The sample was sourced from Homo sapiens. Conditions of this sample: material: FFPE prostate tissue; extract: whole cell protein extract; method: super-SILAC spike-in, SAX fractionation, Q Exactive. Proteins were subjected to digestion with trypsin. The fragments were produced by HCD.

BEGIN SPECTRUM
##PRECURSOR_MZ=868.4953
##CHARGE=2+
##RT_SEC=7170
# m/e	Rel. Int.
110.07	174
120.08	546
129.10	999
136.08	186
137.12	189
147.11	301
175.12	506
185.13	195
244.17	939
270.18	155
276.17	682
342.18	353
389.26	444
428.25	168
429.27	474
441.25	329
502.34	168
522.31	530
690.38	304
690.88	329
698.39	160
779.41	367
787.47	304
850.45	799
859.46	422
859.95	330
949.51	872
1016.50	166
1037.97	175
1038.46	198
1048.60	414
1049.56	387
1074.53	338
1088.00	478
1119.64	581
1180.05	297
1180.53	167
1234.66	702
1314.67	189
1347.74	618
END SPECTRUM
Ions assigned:
175.12: y1 +R
522.31: y4 +PLH
779.41: y6 +QE
850.45: y7 +A
949.51: y8 +V
1048.60: y9 +V
1119.64: y10 +A
1234.66: y11 +D
1347.74: y12 +L
276.17: b2 +FK
389.26: b3 +I
502.34: b4 +L
787.47: b7 +DAV
270.18: int(AVV)
110.07: immonium H
120.08: immonium F
ID: FKILDAVVAQEPLHR
How sure: near certain
PTMs: none | Formula: C80H130N22O21 | Theoretical neutral mass: 1734.9781 Da | Error: -1.2 ppm | Matched intensity: 49% | Cleavages seen: 10 of 14 | Protein match: 116 kDa U5 small nuclear ribonucleoprotein component (EFTUD2, Q15029) | Taxon: Homo sapiens | Measured neutral mass: 1734.976 Da